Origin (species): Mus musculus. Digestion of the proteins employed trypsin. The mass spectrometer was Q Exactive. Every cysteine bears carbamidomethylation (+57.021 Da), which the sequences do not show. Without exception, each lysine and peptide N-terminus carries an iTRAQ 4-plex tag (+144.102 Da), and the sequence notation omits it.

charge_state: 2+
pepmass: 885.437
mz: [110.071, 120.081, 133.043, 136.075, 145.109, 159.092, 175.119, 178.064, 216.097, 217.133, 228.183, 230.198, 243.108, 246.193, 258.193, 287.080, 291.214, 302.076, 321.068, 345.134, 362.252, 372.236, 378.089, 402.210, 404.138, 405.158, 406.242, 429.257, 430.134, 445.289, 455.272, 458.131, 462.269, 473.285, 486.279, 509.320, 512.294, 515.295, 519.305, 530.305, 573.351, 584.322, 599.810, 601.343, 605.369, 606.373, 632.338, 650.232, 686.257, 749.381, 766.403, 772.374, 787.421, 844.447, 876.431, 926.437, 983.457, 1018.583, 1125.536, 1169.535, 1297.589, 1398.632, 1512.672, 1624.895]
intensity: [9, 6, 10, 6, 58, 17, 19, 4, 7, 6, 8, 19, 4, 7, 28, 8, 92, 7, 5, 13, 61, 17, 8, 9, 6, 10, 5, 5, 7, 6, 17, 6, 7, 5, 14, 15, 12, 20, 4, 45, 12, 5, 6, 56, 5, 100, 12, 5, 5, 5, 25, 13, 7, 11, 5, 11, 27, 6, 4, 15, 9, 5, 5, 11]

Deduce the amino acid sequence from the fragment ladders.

The precursor is at m/z 885.437, its charge is 2+, and its neutral mass is 1768.859 Da.

y ladder, starting at 19.018 for water plus a proton, read from the C-terminus:
y1 291.214: +272.196 = K(+144.10)
y2 362.252: +71.038 = A
y3 509.320: +147.068 = F
y4 606.373: +97.053 = P
y5 766.403: +160.030 = C(+57.02)
y6 926.437: +160.034 = C(+57.02)
y7 983.457: +57.020 = G
y8 1169.535: +186.078 = W
y(n) 1297.589: +128.054 = tentatively Q, or A + G, order unknown
y(n) 1398.632: +101.043 = T
y(n) 1512.672: +114.040 = N
Subtracting the last y ion from MH+: 257.19 = L/I with the terminal +144.10

Reading from the N-terminal end, the b series starts at a proton (1.007):
b1 258.193: +257.186 = L/I with the terminal +144.10
b2 372.236: +114.043 = N
b3 473.285: +101.049 = T
b4 530.305: +57.020 = G
b5 601.343: +71.038 = A
b6 787.421: +186.078 = W
b7 844.447: +57.026 = G

The sequence assigned to this spectrum is LNTGAWGCCPFAK, and its computed mass is 1768.863 Da. The masses do not tell L from I, so that choice is not read from the ladders.

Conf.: confident, 99%
Labelled peaks: y1+ 291.21, y2+ 362.25, y3+ 509.32, y4+ 606.37, y5+ 766.40, y6+ 926.44, y7+ 983.46, y8+ 1169.54, y10+ 1297.59, y11+ 1398.63, y12+ 1512.67, b1+ 258.19, b2+ 372.24, b3+ 473.29, b4+ 530.31, b5+ 601.34, b6+ 787.42, b7+ 844.45, y5-NH3+ 749.38, b3-H2O+ 455.27, b4-H2O+ 512.29, a1+ 230.20, a3+ 445.29, a5+ 573.35, precursor-H2O++ 876.43, int NT 216.10, int CC 321.07, int GCC 378.09, int WGC 404.14, int CPF 405.16, immonium F 120.08, immonium C(cam) 133.04, immonium W 159.09, whole tag 145.11